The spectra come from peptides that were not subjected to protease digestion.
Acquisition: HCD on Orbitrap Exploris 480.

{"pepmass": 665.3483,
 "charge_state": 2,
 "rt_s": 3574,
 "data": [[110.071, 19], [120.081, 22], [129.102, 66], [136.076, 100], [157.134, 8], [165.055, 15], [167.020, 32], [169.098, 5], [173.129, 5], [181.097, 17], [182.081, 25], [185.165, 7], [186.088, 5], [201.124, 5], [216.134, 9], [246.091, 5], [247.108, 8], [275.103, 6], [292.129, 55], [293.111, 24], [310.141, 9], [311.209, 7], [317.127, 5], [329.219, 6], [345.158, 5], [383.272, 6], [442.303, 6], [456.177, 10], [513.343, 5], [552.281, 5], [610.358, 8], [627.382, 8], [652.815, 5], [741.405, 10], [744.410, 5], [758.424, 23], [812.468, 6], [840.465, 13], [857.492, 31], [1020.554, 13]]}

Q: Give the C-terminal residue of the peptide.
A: It is tyrosine (Y).

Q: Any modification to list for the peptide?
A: No, there is none to report.

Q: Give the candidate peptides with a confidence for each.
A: SKLLANMVYQY (0.99)

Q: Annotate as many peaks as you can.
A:
mz,ion
136.076,immonium Y
182.081,y1
186.088,int. AN
216.134,b2
246.091,int. NM
292.129,y2-H2O
293.111,y2-NH3
310.141,y2
311.209,b3-H2O
317.127,int. ANM
329.219,b3
345.158,int. NMV
442.303,b4
456.177,y3-NH3
513.343,b5
610.358,b6-NH3
627.382,b6
758.424,b7
840.465,b8-NH3
857.492,b8
1020.554,b9

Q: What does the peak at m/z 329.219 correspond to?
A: The annotation at m/z 329.219 is b3, which stands for the first 3 residues (SKL), charge 1+.

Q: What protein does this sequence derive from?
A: Proteasome subunit beta type-5 (PSMB5, P28074, Homo sapiens), residues 139 to 149.

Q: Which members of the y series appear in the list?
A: y1 and y2.

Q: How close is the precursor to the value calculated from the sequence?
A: The mass error is +1.6 ppm, as the calculated m/z is 665.3472.